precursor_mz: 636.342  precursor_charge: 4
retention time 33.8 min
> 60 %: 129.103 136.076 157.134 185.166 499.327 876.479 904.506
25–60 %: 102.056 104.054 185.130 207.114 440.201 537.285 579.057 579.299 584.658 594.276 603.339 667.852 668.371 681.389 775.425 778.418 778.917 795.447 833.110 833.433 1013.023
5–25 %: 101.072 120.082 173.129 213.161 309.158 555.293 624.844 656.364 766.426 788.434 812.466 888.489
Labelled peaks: imm E (102.056) | imm F (120.082) | imm Y (136.076) | a2 (157.134) | b2 (185.130) | y16^3 (584.658) | y14^2 (778.418) | y14^2+i (778.917) | y8 (788.434) | y16^2 (876.479) | y19^2 (1013.023)
Possible identities:
1) AISFVGSEPVAEYIYKTAAANGKR (60%)
Measured neutral mass: 2541.339 Da

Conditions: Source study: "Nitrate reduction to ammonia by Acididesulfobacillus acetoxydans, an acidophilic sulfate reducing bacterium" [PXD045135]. The sample was taken from Acididesulfobacillus acetoxydans. Experimental condition: strain: DSM 29876; material: cells; medium: anoxic basal medium with glycerol and yeast extract; time: mid-exponential phase; treatment: sulfate as electron acceptor (20 mM sulfate). Digested with trypsin. Note that the data were acquired on Orbitrap Exploris 480 with HCD fragmentation.